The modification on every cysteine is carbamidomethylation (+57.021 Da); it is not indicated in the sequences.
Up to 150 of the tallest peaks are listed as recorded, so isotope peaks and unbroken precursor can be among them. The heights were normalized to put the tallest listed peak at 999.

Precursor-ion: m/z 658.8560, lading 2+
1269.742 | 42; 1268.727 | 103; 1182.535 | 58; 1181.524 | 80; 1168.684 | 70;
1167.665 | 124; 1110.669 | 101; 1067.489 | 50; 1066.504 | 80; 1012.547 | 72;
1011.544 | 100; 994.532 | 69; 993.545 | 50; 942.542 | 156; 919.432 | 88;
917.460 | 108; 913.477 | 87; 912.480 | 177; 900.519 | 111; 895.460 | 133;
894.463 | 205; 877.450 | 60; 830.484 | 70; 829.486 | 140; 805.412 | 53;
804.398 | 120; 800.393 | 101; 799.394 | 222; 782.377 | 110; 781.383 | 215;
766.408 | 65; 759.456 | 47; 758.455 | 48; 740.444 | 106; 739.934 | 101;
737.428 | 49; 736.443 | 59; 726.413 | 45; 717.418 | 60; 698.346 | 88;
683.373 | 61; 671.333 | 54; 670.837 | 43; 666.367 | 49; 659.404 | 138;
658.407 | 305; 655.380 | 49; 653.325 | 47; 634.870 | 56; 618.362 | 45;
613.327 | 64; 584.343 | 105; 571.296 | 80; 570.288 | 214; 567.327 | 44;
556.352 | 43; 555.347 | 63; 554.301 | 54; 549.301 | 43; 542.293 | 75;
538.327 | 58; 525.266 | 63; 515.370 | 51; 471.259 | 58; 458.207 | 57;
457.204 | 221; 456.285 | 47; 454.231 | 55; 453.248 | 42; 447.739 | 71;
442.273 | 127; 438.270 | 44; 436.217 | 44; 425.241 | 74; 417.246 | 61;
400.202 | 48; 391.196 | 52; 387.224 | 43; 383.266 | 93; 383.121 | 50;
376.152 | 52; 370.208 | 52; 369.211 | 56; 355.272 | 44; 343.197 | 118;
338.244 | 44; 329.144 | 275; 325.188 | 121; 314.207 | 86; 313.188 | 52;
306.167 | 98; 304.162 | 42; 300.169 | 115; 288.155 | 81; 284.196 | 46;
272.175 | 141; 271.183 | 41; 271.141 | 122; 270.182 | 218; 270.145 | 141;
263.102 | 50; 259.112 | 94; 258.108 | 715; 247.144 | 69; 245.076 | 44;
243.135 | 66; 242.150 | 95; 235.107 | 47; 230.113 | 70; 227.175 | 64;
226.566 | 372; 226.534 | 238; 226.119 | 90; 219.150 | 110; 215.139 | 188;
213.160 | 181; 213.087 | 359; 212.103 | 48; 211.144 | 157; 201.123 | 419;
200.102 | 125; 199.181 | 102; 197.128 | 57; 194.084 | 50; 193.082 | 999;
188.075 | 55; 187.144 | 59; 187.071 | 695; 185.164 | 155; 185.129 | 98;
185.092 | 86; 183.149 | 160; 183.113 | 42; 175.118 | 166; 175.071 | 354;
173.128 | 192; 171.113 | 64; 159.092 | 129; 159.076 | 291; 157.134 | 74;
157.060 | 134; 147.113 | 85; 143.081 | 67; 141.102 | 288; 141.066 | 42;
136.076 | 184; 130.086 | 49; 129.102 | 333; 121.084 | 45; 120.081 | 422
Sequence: DAAAQIQTLVLSS, probability 0.99
Mods: none | Theoretical neutral mass: 1315.6983 Da | Precursor mass error: -0.7 ppm | Explained intensity: 37% | Bonds covered: 10 of 12 | Protein match: Methyl-accepting chemotaxis protein (Ferpe_0367, H9UAG4) | Position in protein: 36-48 | Precursor neutral mass: 1315.697 Da | Specificity: one end was not made by the enzyme
Ion assignments: y2 193.082; y3 306.167; b2 187.071; b3 258.108; b4 329.144; b5 457.204; b6 570.288; b7 698.346; b8 799.394; b9 912.480; b10 1011.544; y2-H2O 175.071; y3-H2O 288.155; y4-H2O 387.224; b8-H2O 781.383; b9-H2O 894.463; b10-H2O 993.545; a2 159.076; a3 230.113; a6 542.293; AAQ internal 271.141; AQI internal 313.188; TLV internal 314.207; IQT-H2O internal 325.188; IQT internal 343.197; QIQ internal 370.208; IQTL internal 456.285; QIQT internal 471.259; b2 iso1 188.075; y2 iso1 194.084; b3 iso1 259.112; b5 iso1 458.207; b6 iso1 571.296; b8 iso1 800.393; b9-H2O iso1 895.460; b9 iso1 913.477; b10 iso1 1012.547

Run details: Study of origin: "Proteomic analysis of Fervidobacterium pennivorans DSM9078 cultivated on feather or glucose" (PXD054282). The sample material stems from Fervidobacterium pennivorans DSM 9078. The sample: strain: DSM 9078; genome: CP003260. Proteins were subjected to digestion with trypsin. Instrument: Orbitrap Exploris 480.